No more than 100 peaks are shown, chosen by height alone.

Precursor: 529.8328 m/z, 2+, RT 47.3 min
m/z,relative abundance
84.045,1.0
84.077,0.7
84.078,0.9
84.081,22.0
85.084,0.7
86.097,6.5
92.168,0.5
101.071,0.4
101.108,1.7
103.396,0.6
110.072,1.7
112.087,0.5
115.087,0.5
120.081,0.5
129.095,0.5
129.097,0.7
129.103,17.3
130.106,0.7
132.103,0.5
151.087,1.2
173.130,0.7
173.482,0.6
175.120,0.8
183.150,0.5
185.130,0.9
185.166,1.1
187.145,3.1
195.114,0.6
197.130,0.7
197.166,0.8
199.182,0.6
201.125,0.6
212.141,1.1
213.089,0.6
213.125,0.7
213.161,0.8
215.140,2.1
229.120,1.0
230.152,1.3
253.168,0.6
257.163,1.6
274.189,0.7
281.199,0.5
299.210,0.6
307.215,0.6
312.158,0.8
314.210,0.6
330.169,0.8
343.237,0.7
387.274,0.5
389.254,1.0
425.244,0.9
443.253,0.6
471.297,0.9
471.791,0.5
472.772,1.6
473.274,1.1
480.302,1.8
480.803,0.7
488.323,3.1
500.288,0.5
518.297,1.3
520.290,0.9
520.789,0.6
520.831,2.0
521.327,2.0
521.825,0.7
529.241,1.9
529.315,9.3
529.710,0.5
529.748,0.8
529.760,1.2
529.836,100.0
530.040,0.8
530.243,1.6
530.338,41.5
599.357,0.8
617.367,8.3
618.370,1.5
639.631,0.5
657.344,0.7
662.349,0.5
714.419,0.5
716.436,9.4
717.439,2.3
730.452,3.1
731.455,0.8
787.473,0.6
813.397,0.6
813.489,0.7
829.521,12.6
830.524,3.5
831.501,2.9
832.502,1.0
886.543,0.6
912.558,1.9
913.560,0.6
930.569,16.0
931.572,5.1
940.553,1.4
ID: KTIVETIRV
Reliability: 99%
Mass error: +1.4 ppm | Matched intensity: 78% | Backbone bonds with an ion: 8 of 8 | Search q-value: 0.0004 | From protein: Protein mono-ADP-ribosyltransferase PARP9 (PARP9, Q8IXQ6) | Organism: Homo sapiens | Neutral mass: 1057.651 Da | Residues whose order the peaks leave open: none
Matched peaks: imm(E-18) (84.045), imm(K-17) (84.081), imm(K-17)+i (85.084), imm(L/I) (86.097), a(1) (101.108), imm(R-17) (112.087), internal IV-28 (185.166), internal TI-28 (187.145), internal TI-18 (197.130), internal VE-28 (201.125), b(2)-18 (212.141), b(2)-17 (213.125), internal IV (213.161), internal TI (215.140), internal VE (229.120), b(2) (230.152), y(2)-17 (257.163), y(2) (274.189), internal VET-18 (312.158), internal TIV (314.210), internal VET (330.169), b(3) (343.237), y(3) (387.274), internal TIVE (443.253), b(8)(2+) (471.297), y(4) (488.323), internal ETIR (500.288), p-18(2+) (520.831), p-17(2+) (521.327), p-17(2+)+i (521.825), p(2+) (529.836), p(2+)+i (530.338), y(5)-18 (599.357), y(5) (617.367), y(5)+i (618.370), y(6) (716.436), y(6)+i (717.439), y(7) (829.521), y(7)+i (830.524), y(8)-18 (912.558), y(8)-18+i (913.560), y(8) (930.569), y(8)+i (931.572)

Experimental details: The sample was prepared from Homo sapiens. Prep note: protease digestion skipped. These are HCD spectra acquired on Orbitrap Fusion.